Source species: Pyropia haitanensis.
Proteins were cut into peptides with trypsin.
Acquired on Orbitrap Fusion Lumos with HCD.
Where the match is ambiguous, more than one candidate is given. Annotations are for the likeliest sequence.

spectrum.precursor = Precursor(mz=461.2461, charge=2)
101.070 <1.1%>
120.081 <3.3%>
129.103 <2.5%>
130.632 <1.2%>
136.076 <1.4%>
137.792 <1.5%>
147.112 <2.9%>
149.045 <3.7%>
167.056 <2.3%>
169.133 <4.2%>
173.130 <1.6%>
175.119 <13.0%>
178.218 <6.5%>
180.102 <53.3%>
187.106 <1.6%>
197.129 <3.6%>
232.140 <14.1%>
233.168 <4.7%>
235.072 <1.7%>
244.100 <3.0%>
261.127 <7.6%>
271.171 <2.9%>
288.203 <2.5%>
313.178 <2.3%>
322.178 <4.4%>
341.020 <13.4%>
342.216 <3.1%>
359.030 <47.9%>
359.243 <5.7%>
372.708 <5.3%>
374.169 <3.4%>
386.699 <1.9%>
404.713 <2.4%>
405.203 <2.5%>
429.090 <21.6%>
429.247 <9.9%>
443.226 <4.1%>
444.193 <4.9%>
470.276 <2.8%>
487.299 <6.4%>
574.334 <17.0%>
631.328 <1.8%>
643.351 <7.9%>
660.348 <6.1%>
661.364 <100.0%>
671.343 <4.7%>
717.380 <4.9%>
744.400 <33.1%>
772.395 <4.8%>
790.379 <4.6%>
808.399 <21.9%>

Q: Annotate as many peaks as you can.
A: 175.12 y1 +R, 288.20 y2 +L, 359.24 y3 +A, 487.30 y4 +Q, 574.33 y5 +S, 661.36 y6 +S, 808.40 y7 +M[+15.9949], 261.13 b2 +IM[+15.9949], 342.22 y3-NH3, 470.28 y4-NH3, 643.35 y6-H2O, 322.18 y6-H2O++, 744.40 y7-CH4SO, 197.13 b2-CH4SO, 429.25 precursor-CH4SO++, 374.17 internal-SSQA, 101.07 Imm-Q

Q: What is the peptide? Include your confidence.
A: IM[+15.9949]SSQALR [confident, 99%]

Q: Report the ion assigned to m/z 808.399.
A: m/z 808.399 corresponds to y7, i.e. the last 7 residues (MSSQALR), charge 1+.

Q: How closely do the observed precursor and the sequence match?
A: Taking 461.2448 as the calculated m/z, the error equals +2.9 ppm.

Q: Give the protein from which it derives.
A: Putative heat shock protein 90 (D2Y441, Pyropia yezoensis), residues 636 to 643; the same sequence is also encoded elsewhere (other genes: 2).